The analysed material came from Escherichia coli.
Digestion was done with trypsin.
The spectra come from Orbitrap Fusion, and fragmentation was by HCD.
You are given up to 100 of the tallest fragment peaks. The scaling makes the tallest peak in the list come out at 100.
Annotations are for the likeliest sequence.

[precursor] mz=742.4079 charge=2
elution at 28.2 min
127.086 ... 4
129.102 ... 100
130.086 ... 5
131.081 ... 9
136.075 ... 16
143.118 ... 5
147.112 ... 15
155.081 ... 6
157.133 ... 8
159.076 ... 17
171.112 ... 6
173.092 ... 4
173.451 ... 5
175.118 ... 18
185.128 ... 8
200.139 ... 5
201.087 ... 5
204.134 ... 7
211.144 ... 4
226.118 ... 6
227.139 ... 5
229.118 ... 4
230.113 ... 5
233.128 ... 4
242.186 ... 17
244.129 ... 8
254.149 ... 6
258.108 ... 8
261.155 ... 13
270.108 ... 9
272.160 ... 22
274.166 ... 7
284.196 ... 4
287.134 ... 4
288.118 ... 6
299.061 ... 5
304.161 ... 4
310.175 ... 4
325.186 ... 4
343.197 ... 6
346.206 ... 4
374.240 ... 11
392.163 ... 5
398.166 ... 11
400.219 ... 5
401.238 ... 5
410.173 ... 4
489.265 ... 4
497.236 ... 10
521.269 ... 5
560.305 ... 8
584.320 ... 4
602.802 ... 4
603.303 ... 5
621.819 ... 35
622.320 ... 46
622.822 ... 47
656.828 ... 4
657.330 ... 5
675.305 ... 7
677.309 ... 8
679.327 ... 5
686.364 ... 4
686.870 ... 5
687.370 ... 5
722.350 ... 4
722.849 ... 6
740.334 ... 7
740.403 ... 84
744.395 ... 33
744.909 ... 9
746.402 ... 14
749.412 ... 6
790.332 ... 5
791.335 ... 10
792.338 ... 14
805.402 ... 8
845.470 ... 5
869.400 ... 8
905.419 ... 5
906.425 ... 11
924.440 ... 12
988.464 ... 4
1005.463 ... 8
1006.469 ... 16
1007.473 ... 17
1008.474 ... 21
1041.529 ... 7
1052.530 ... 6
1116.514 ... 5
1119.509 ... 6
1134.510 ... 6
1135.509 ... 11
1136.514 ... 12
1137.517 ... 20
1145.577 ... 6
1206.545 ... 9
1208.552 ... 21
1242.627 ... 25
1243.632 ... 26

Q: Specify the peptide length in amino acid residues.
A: Residue count: 14.

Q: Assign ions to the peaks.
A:
147.11: y1 +K
261.16: y2 +N
374.24: y3 +L
489.27: y4 +D
560.31: y5 +A
746.40: y7 +SV
845.47: y8 +V
1145.58: y11 +GDQ
1242.63: y12 +P
621.82: y12++
242.19: b2 +LK
129.10: y1-H2O
130.09: y1-NH3
244.13: y2-NH3
622.32: b6-NH3
1243.63: y12 M+1

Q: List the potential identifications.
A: LKPGDQVSVADLNK
Chance of being right: 99%

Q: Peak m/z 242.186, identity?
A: The peak at m/z 242.186 is b2: the first 2 residues (LK), charge 1+.

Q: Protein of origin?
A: D-alanyl-D-alanine carboxypeptidase DacC (dacC, P08506), residues 113 to 126.

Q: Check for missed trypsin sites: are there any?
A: No, none.

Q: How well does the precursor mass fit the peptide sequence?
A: From the calculated m/z, 742.4094, an error of -2.0 ppm follows.